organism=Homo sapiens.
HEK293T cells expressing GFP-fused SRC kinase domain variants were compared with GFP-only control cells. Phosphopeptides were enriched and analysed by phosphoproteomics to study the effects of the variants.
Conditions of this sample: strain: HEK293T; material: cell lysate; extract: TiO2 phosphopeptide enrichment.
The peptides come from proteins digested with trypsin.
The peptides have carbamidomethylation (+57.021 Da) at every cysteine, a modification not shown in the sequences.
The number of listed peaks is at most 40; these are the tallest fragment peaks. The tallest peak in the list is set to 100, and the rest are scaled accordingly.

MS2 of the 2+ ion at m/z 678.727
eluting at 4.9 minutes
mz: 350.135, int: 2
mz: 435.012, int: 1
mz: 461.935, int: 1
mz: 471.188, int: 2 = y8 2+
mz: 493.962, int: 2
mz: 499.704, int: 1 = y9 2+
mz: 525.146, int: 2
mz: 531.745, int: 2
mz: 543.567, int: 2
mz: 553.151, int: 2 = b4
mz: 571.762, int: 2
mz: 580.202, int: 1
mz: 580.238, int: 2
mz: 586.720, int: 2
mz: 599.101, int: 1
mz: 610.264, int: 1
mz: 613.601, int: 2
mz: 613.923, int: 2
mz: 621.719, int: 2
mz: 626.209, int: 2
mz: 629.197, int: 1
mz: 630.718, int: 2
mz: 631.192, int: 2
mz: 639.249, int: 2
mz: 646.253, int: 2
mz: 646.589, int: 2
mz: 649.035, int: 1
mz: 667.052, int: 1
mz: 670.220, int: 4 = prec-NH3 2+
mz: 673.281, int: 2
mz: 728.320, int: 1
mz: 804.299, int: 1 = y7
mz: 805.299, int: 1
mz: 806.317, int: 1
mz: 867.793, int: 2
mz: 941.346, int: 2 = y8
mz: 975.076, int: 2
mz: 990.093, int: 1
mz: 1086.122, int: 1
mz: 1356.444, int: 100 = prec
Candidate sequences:
- DY[Phospho]GHGSY[Phospho]GGQR [75%]
- DY[Phospho]GHGS[Phospho]YGGQR [10%]
These differ only in where the modification sits.
Observed mass: 1355.439 Da